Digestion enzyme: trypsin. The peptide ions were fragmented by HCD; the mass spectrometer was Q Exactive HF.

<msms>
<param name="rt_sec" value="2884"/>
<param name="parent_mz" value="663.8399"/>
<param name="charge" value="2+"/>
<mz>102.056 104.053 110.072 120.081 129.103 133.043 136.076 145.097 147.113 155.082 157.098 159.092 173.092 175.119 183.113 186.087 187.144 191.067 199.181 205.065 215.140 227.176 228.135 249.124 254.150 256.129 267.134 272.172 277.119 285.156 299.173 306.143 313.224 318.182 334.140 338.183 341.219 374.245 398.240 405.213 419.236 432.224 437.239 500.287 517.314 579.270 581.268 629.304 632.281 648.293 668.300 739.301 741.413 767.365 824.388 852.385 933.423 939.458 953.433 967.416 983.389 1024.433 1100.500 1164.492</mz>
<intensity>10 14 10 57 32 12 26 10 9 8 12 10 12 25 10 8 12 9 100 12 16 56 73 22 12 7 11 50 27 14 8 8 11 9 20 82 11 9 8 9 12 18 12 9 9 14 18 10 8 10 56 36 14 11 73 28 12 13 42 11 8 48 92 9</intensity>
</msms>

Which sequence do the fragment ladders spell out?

Precursor m/z 663.8399, charge 2+, neutral mass 1325.665 Da.

The y-ion series, read from the C-terminus, with a start of 19.018 (water plus a proton):
y1 175.119: +156.101 = R
y2 338.183: +163.064 = Y
y? 581.268: +243.085 = a gap that may be D + Q, or E + N, or G + W (this step gives no order)
y? 668.300: +87.032 = S
y? 767.365: +99.065 = V
y? 824.388: +57.023 = G
y? 953.433: +129.045 = E
y? 1100.500: +147.067 = F
Subtract the last y ion from the whole peptide (MH+): 226.17 = a gap consistent with L/I + L/I

From the N-terminus, the b series, with one proton (1.007) as its origin:
b2 227.176: +226.169 = a gap consistent with L/I + L/I
b3 374.245: +147.069 = F

Result: {226.169}FEGVS{243.085}YR, incomplete where a mass is shown.

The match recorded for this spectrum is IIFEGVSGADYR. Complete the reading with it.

The gap of 226.169 is II, calculated 226.168.
The gap of 243.085 is GAD, calculated 243.086.
Whole peptide: calculated 1325.662 Da, measured 1325.665.

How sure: 99%
Peaks accounted for: imm. E at 102.056; imm. F at 120.081; internal GV-CO at 129.103; imm. Y at 136.076; internal GV at 157.098; y1+ at 175.119; a2+ at 199.181; b2+ at 227.176; internal FE-CO at 249.124; internal FE at 277.119; internal FEG at 334.140; y2+ at 338.183; b3+ at 374.245; y5+ at 581.268; y6+ at 668.300; y7+ at 767.365; y8+ at 824.388; y9+ at 953.433; y10+ at 1100.500